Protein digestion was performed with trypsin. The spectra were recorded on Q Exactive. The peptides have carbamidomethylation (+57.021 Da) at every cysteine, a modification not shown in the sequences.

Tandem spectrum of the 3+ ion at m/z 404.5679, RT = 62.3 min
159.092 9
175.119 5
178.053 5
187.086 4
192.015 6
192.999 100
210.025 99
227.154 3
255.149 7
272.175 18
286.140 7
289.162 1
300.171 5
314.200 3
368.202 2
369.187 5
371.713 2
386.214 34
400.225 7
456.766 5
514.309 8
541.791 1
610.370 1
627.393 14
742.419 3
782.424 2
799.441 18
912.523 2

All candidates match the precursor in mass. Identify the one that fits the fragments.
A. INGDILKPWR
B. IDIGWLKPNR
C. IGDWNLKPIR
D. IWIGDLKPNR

D, i.e. IWIGDLKPNR.

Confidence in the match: 99%
Identified fragments: {"386.21": "y(3)", "272.18": "a(2)", "799.44": "y(7)", "627.39": "y(5)", "159.09": "imm(W)", "514.31": "y(4)", "286.14": "internal-IGD", "400.23": "y(7) 2+", "175.12": "y(1)", "300.17": "b(2)", "456.77": "y(8) 2+", "369.19": "y(3)-NH3", "314.20": "y(5) 2+", "742.42": "y(6)", "912.52": "y(8)", "368.20": "y(3)-H2O", "371.71": "y(6) 2+", "610.37": "y(5)-NH3", "289.16": "y(2)"}